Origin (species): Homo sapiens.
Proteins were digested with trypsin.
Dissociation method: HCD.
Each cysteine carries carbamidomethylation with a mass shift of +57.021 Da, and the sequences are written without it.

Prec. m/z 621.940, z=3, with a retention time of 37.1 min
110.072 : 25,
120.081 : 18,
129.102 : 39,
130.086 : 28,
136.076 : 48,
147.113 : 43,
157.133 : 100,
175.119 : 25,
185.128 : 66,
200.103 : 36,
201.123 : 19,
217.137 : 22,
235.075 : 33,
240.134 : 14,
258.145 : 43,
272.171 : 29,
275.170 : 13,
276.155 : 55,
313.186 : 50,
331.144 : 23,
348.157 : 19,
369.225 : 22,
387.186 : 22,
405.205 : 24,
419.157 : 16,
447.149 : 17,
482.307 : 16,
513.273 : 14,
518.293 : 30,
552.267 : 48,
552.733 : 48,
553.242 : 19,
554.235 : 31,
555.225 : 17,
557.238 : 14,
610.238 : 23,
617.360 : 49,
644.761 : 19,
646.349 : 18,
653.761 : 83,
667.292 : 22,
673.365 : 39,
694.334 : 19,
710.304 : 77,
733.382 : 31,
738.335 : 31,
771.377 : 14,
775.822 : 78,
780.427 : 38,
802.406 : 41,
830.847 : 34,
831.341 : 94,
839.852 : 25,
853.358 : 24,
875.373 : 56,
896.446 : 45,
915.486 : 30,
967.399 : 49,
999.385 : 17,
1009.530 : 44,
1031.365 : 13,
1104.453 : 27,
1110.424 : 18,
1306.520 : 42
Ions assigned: 110.072 imm. H, 120.081 imm. F, 129.102 y1-H2O, 130.086 y1-NH3, 147.113 y1, 157.133 a2, 185.128 b2, 200.103 internal AQ, 201.123 internal IS, 258.145 y2-H2O, 276.155 y2, 313.186 b3, 331.144 internal AQM, 387.186 y3-H2O, 552.267 y4, 552.733 y9^2, 644.761 y11-H2O^2, 653.761 y11^2, 667.292 y5, 710.304 y12^2, 738.335 y6, 775.822 y13^2, 830.847 y14-H2O^2, 831.341 y14-NH3^2, 839.852 y14^2, 853.358 y7, 875.373 y15^2, 967.399 y8, 1104.453 y9, 1306.520 y11
Peptide call: LAQMISDHNDADFEEK isolated at M+1
Certainty: 90%
Calculated monoisotopic mass: 1861.8152 Da | Cleavages seen: 13 of 15 | Protein match: Ubiquitin-associated protein 2-like (UBAP2L, Q14157) | Protein positions: 38-53 | Taxon: Homo sapiens | Observed mass: 1862.798 Da (M+1 peak) | Stretches of unproven order: S6-D7, F13-E14